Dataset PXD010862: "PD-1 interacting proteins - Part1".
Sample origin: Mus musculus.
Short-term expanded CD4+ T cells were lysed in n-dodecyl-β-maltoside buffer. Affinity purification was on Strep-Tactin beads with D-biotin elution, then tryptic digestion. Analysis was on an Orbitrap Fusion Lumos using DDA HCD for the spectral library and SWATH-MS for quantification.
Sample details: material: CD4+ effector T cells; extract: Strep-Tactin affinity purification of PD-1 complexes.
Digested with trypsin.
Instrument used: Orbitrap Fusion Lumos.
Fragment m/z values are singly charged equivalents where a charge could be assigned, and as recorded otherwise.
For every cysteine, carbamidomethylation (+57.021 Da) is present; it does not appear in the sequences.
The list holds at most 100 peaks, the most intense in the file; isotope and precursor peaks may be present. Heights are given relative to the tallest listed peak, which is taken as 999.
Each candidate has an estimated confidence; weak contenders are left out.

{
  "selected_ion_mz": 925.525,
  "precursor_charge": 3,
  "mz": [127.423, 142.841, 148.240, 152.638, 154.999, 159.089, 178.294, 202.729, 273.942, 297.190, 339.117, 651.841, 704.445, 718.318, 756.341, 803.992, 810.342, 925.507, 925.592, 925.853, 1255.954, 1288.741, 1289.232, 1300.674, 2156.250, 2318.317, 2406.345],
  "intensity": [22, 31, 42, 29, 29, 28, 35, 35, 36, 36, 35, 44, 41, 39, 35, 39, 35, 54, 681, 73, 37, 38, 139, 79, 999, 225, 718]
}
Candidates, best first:
1. TPAVSYPLVTSFPPLRQPDLLPIPR (prob. 60%)
2. anything else (prob. 40%)
Neutral mass: 2773.553 Da
Matched peaks: 2156.25 y19; 2406.35 y21; 1288.74 y23++